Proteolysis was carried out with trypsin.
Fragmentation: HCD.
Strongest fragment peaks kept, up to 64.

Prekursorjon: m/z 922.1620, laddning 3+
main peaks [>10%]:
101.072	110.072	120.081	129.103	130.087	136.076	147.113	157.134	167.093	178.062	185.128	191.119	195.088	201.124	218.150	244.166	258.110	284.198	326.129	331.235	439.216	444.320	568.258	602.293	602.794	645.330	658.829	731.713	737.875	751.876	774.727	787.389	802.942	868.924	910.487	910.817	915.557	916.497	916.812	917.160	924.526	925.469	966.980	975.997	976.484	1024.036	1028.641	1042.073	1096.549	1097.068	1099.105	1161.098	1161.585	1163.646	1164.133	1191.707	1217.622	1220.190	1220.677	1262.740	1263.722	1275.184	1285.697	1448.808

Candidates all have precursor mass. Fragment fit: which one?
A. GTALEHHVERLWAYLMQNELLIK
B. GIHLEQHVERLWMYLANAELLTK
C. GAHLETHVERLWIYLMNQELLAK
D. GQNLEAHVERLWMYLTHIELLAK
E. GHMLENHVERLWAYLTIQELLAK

E, i.e. GHMLENHVERLWAYLTIQELLAK. How many b and y ions does each candidate match? 1 for A, 1 for B, 7 for C, 7 for D and 27 for E.

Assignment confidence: 99%
Fragment matches: 101.07 (immonium Q), 110.07 (immonium H), 129.10 (y1-H2O), 130.09 (y1-NH3), 136.08 (immonium Y), 147.11 (y1), 157.13 (int. LA-CO), 167.09 (a2), 185.13 (int. LA), 195.09 (b2), 201.12 (y2-NH3), 218.15 (y2), 258.11 (int. QE), 326.13 (b3), 331.24 (y3), 439.22 (b4), 444.32 (y4), 568.26 (b5), 602.29 (b10^2), 602.79 (b10^2 M+1), 658.83 (b11^2), 751.88 (b12^2), 787.39 (b13^2), 868.92 (b14^2), 915.56 (y8), 916.50 (parent-NH3^3), 925.47 (b15^2), 966.98 (b16-H2O^2), 976.00 (b16^2), 1028.64 (y9), 1096.55 (b18^2), 1099.11 (y18^2), 1161.10 (b19^2), 1163.65 (y19^2), 1191.71 (y10), 1217.62 (b20^2), 1220.19 (y20^2), 1262.74 (y11), 1285.70 (y21^2), 1448.81 (y12)